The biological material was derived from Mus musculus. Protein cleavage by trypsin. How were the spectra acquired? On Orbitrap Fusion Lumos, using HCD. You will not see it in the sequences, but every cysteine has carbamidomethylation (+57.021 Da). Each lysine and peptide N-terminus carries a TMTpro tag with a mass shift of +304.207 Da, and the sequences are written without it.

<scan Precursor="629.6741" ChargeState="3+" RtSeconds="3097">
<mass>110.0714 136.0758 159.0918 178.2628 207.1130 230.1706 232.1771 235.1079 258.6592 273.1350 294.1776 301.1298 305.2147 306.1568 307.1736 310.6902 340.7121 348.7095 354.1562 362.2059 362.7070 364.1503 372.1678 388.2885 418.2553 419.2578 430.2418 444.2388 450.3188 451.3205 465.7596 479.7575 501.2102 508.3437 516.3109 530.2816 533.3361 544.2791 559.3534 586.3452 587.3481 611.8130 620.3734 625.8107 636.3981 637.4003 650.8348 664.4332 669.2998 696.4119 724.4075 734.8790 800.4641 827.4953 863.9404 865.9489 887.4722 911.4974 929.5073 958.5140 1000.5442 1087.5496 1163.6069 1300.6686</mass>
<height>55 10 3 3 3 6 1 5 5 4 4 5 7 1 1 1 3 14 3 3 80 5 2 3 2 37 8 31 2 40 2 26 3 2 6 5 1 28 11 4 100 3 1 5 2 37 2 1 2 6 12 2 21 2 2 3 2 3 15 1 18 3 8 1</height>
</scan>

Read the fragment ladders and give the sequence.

The precursor ion at m/z 629.6741 carries charge 3+, so its neutral mass is 1886.000 Da.

In the y series, reading runs from the C-terminus and begins at water plus a proton (19.018):
y1 451.3205: +432.3027 = K(+304.21)
y2 637.4003: +186.0798 = W
y3 800.4641: +163.0638 = Y
y4 929.5073: +129.0432 = E
y5 1000.5442: +71.0369 = A
y6 1163.6069: +163.0627 = Y
y7 1300.6686: +137.0617 = H
Going from the last y ion to the whole peptide (MH+): 586.34 = residues not identified by this step

b series, read from the N-terminus, starting from a proton (1.007):
b1 419.2578: +418.2505 = N with the terminal +304.21
b2 516.3109: +97.0531 = P
b3 587.3481: +71.0372 = A
b4 724.4075: +137.0594 = H
b5 887.4722: +163.0647 = Y
b6 958.5140: +71.0418 = A
b7 1087.5496: +129.0356 = E
Step from the final b ion to the whole peptide (MH+ - H2O): 781.45 = residues not identified by this step

Sequence matched: NPAHYAEYWK (theoretical mass 1885.997 Da).

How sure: 0.99
Assignments:
ion	m/z
imm. H	110.07
imm. Y	136.08
imm. W	159.09
internal YA-CO	207.11
internal YA	235.11
internal HY-CO	273.14
internal HY	301.13
tag ion	305.21
internal PAH	306.16
y2-NH3^2+	310.69
b4^2+	362.71
internal YAE	364.15
internal AHY	372.17
b1	419.26
b5^2+	444.24
y1	451.32
b6^2+	479.76
internal HYAE	501.21
b2	516.31
b7^2+	544.28
a3	559.35
b3	587.35
y2-NH3	620.37
b8^2+	625.81
y2	637.40
y7^2+	650.83
internal PAHYAE	669.30
a4	696.41
b4	724.41
y9^2+	734.88
y3	800.46
b5	887.47
y4-H2O	911.50
y4	929.51
b6	958.51
y5	1000.54
b7	1087.55
y6	1163.61
y7	1300.67